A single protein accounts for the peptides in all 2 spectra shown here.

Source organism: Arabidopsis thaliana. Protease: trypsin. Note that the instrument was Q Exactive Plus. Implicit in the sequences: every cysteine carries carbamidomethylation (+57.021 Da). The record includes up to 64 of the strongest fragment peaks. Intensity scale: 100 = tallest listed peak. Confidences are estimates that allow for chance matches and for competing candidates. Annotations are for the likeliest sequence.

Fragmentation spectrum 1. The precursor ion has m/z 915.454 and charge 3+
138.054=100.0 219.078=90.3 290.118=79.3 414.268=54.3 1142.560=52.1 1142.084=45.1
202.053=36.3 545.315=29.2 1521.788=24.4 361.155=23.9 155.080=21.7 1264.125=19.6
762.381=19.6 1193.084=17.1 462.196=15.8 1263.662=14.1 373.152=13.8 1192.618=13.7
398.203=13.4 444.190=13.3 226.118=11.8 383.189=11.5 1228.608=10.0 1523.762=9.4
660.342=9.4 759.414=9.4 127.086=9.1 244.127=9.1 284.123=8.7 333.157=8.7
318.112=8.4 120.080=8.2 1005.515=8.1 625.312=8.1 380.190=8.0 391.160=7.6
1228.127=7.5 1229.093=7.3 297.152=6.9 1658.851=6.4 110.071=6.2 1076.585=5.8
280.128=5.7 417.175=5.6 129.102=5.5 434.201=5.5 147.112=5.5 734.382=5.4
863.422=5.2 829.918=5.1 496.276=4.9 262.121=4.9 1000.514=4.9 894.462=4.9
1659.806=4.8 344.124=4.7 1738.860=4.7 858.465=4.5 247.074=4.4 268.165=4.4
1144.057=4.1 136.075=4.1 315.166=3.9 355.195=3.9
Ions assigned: 147.112 [y(1) +K]; 414.268 [y(4) +PGI]; 545.315 [y(5) +M]; 660.342 [y(6) +D]; 759.414 [y(7) +V]; 858.465 [y(8) +V]; 1076.585 [y(10) +AF]; 1521.788 [y(14)]; 1658.851 [y(15) +H]; 829.918 [y(15)^2+]; 1000.514 [y(18)^2+ +VIE]; 1142.084 [y(21)^2+ +PAD]; 1192.618 [y(22)^2+ +T]; 1228.127 [y(23)^2+ +A]; 1263.662 [y(24)^2+ +A]; 219.078 [b(2) +AM(ox)]; 290.118 [b(3) +A]; 361.155 [b(4) +A]; 462.196 [b(5) +T]; 129.102 [y(1)-H2O]; 155.080 [b(2)-CH4SO]; 226.118 [b(3)-CH4SO]; 398.203 [b(5)-CH4SO]; 444.190 [b(5)-H2O]; 262.121 [a(3)]; 247.074 [int(DM)]; 268.165 [int(PGI)]; 284.123 [int(PAD)]; 496.276 [int(PADVI)]; 110.071 [imm. H]; 120.080 [imm. F]; 136.075 [imm. Y]
Best hit: AM(ox)AATPADVIEHPNAYAFVVDMPGIK (confident)

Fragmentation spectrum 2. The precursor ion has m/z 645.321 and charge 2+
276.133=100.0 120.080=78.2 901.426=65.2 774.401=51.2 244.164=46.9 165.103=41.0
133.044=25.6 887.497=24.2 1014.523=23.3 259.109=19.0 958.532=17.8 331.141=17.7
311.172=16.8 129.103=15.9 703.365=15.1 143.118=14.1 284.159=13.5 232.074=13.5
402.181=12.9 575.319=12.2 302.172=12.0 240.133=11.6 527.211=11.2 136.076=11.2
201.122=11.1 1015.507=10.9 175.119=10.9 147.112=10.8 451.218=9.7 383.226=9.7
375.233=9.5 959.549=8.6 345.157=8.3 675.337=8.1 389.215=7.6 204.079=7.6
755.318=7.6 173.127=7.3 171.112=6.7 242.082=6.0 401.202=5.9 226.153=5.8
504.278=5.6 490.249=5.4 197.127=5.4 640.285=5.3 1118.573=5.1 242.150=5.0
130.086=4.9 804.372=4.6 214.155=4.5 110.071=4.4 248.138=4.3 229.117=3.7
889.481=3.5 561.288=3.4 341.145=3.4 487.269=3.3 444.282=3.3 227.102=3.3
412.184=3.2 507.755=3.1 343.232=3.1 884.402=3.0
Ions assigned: 147.112 [y(1) +K]; 490.249 [y(4) +DLD]; 561.288 [y(5) +A]; 675.337 [y(6) +N]; 804.372 [y(7) +E]; 901.426 [y(8) +P]; 451.218 [y(8)^2+]; 1014.523 [y(9) +L]; 507.755 [y(9)^2+]; 276.133 [b(2) +FQ]; 389.215 [b(3) +L]; 129.103 [y(1)-H2O]; 130.086 [y(1)-NH3]; 884.402 [y(8)-NH3]; 259.109 [b(2)-NH3]; 248.138 [a(2)]; 341.145 [int(PEN)]; 412.184 [int(PENA)]; 527.211 [int(PENAD)]; 120.080 [imm. F]
Best hit: FQLPENADLDK (confident)
Probably mixed in: GLCAIAQAESLR/2 at m/z 644.84, with 171.112 [b(2)]; 175.119 [y(1)]; 331.141 [b(3)]; 375.233 [y(3)]; 402.181 [b(4)]; 504.278 [y(4)]; 887.497 [y(8)]; 958.532 [y(9)]

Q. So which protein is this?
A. 17.6 kDa class II heat shock protein (HSP17.6, P29830).

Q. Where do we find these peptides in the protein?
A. AMAATPADVIEHPNAYAFVVDMPGIK (41-66), FQLPENADLDK (112-122).

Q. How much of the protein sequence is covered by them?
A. 37 of 155 residues, which is 24%.